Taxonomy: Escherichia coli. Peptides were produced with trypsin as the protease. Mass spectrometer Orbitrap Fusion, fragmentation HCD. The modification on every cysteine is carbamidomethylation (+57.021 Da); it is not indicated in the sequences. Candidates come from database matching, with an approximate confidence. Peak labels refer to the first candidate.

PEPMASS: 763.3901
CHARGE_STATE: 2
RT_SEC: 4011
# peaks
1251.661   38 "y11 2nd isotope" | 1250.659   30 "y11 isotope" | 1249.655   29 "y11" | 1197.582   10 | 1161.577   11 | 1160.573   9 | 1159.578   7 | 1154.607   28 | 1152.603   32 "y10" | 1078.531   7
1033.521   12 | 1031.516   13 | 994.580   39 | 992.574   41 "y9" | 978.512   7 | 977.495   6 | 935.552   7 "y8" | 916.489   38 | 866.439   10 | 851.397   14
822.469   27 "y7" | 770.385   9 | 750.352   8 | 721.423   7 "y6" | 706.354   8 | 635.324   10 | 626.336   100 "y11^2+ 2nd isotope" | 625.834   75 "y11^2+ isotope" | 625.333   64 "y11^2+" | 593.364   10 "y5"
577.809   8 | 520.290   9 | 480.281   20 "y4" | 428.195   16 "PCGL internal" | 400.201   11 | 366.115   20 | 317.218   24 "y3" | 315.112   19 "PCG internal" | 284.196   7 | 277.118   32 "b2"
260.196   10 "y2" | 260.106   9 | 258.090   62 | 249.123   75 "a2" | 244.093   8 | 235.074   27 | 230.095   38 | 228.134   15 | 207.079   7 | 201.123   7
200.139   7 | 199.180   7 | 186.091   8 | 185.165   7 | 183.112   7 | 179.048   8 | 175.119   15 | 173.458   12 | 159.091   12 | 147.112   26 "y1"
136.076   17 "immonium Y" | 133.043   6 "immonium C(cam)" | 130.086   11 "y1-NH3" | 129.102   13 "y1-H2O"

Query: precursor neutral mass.
M = (m/z − 1.00728) × 2 = 1524.766 Da.

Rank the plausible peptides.
FEPCGLTQLYGLK - 99%